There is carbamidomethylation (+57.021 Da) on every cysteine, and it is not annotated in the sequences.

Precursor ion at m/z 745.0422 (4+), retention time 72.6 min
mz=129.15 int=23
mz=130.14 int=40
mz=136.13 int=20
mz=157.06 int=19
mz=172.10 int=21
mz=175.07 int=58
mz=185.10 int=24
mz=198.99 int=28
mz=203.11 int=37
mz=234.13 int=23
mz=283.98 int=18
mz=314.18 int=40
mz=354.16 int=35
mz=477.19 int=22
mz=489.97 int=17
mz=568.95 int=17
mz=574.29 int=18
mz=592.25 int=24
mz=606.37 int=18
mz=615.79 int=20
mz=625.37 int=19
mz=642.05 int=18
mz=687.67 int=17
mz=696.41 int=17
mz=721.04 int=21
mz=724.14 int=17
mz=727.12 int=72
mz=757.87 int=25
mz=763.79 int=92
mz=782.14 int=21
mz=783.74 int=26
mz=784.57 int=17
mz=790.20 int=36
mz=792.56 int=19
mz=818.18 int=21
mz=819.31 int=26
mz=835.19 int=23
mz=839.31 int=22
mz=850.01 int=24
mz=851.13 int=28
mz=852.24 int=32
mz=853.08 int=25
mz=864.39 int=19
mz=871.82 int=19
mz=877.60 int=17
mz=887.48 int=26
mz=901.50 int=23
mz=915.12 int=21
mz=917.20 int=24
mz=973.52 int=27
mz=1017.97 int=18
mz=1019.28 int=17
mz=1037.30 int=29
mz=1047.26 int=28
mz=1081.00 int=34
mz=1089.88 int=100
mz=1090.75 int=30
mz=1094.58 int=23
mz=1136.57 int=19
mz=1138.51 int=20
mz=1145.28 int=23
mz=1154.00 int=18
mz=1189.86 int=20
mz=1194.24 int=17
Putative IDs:
- DSEGNAQSEEEHDLERGYGS(ph)DDENSK 0.60
- DSEGNAQSEEEHDLERGY(ph)GSDDENSK 0.20
- DSEGNAQS(ph)EEEHDLERGYGSDDENSK 0.15
Source protein: Resistance to glucose repression protein 1 (REG1, Q00816)
Residues: 235-260
Species: Saccharomyces cerevisiae
Assigned peaks, assuming the first:
- a2, 175.07
- b3-H2O, 314.18
- b2, 203.11
- y6++, 354.16
- y15-H3PO4++, 852.24
- b10, 1047.26
- b20+++, 757.87
- b2-H2O, 185.10
- y5, 592.25
- y2, 234.13
- y15++, 901.50
- y1-H2O, 129.15
- y4, 477.19
- y19++, 1138.51
- Y immonium, 136.13
- b6 or y5-H2O, 574.29
- b23+++, 877.60

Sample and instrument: The sample analysed here came from Saccharomyces cerevisiae. The enzyme used for digestion was trypsin. Note that the instrument was Orbitrap Fusion Lumos. Expect fragment mass errors of up to 0.5 m/z.